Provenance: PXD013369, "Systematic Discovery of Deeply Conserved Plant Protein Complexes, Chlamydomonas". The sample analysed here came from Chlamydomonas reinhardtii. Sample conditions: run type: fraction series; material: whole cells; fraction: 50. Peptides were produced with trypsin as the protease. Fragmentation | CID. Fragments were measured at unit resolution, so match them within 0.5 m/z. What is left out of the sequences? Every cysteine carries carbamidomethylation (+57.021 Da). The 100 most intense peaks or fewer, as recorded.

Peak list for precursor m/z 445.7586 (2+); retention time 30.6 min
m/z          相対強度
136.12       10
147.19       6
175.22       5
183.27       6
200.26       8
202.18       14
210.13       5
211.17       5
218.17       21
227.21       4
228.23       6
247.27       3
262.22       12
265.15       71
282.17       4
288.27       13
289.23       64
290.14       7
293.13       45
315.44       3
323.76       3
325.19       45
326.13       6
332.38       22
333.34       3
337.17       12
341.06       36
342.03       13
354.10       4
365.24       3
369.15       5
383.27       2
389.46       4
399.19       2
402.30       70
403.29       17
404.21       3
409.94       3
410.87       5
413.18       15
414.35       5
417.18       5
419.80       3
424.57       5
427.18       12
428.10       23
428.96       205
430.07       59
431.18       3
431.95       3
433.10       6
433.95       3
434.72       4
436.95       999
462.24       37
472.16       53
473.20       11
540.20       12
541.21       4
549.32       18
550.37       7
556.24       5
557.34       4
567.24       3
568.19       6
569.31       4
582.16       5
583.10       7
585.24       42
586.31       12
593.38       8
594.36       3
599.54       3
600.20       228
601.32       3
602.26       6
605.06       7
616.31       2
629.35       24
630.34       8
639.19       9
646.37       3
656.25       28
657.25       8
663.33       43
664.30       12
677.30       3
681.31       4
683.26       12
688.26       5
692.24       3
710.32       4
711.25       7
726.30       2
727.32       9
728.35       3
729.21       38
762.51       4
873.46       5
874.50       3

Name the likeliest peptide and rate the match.
- QVNFLAAK (prob. 99%)

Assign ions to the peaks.
218.17 y2, 289.23 y3, 325.19 b3-NH3, 332.38 y6^2, 402.30 y4, 403.29 y4 13C, 436.95 parent-H2O^2, 472.16 b4-NH3, 473.20 b4-NH3 13C, 585.24 b5-NH3, 586.31 b5-NH3 13C, 656.25 b6-NH3, 657.25 b6-NH3 13C, 663.33 y6, 664.30 y6 13C

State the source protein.
CBM20 domain-containing protein (CHLRE_09g394547v5, A0A2K3DEF9), residues 458 to 465.

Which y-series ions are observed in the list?
y2, y3, y4 and y6.

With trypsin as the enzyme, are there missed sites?
Count: 0.

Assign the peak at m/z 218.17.
Peak m/z 218.17 -> y2: the last 2 residues (AK), charge 1+.